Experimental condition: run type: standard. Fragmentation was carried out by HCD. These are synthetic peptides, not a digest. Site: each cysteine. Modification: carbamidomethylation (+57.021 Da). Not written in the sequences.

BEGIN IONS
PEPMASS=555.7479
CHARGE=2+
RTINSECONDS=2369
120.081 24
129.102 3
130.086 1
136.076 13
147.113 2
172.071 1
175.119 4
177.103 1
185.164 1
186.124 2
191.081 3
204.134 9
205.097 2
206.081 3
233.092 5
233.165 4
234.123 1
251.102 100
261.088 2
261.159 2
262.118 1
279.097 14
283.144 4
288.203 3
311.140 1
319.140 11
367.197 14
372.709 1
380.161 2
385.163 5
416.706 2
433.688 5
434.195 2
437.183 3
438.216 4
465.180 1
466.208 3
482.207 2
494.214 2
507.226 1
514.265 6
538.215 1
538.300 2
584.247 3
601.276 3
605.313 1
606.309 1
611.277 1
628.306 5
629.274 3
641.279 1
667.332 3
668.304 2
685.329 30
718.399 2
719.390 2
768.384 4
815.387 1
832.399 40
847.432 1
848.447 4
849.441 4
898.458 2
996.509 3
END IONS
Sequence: DYFGNFYGK
P(correct): 0.99
Alternative assignments: -
Calculated monoisotopic mass: 1109.4818 Da | Error: -0.5 ppm | Backbone bonds with an ion: 7 of 8 | Order not fixed by the main ion series: D1-Y2
Annotated peaks: [(120.081, "imm(F)"), (129.102, "y1-18"), (130.086, "y1-17"), (136.076, "imm(Y)"), (147.113, "y1"), (172.071, "int. GN"), (177.103, "int. FG-28"), (186.124, "y2-18"), (204.134, "y2"), (205.097, "int. FG"), (234.123, "int. NF-28"), (251.102, "a2"), (261.088, "b2-18"), (262.118, "int. NF"), (279.097, "b2"), (283.144, "int. YF-28"), (311.140, "int. YF"), (319.140, "int. FGN"), (367.197, "y3"), (416.706, "y7^2"), (465.180, "b4-18"), (466.208, "int. FGNF"), (514.265, "y4"), (611.277, "y5-17"), (628.306, "y5"), (668.304, "y6-17"), (685.329, "y6"), (832.399, "y7")]